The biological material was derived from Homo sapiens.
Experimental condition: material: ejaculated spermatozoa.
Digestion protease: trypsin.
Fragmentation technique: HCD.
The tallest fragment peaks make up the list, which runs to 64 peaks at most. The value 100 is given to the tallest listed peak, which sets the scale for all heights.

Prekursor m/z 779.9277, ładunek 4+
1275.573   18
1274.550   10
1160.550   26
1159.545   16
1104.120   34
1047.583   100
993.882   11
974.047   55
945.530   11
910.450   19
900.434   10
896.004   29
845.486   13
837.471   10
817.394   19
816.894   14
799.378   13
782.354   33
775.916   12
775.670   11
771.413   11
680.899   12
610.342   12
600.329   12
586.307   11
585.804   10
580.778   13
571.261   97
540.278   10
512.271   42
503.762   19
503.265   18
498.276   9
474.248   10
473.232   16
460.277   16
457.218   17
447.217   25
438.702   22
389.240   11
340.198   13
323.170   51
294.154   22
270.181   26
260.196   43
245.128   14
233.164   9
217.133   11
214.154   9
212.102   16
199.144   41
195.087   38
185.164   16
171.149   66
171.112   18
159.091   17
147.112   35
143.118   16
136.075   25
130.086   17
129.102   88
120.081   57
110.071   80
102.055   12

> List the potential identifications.
HGVYNPNKIFGVTTLDIVRANTFVAELK, probability 0.99

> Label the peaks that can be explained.
| m/z | ion |
|---|---|
| 102.055 | imm. E |
| 110.071 | imm. H |
| 120.081 | imm. F |
| 129.102 | y1-H2O |
| 130.086 | y1-NH3 |
| 136.075 | imm. Y |
| 143.118 | VA-CO internal |
| 147.112 | y1 |
| 171.112 | VA internal |
| 195.087 | b2 |
| 212.102 | NP internal |
| 260.196 | y2 |
| 294.154 | b3 |
| 340.198 | PNK internal |
| 389.240 | y3 |
| 447.217 | b8-NH3^2+ |
| 457.218 | b4 |
| 460.277 | y4 |
| 503.265 | b9-H2O^2+ |
| 503.762 | b9-NH3^2+ |
| 512.271 | b9^2+ |
| 571.261 | b5 |
| 585.804 | b10^2+ |
| 586.307 | b16^3+ |
| 680.899 | y12^2+ |
| 775.670 | prec-NH3^4+ |
| 775.916 | prec-NH3^4+ isotope |
| 782.354 | b7 |
| 845.486 | y15^2+ |
| 896.004 | y16^2+ |
| 910.450 | b8 |
| 945.530 | y17^2+ |
| 974.047 | y18^2+ |
| 993.882 | y27^3+ |
| 1047.583 | y19^2+ |
| 1104.120 | y20^2+ |

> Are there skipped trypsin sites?
The missed-cleavage count is 2, with no cut after K8 and R19.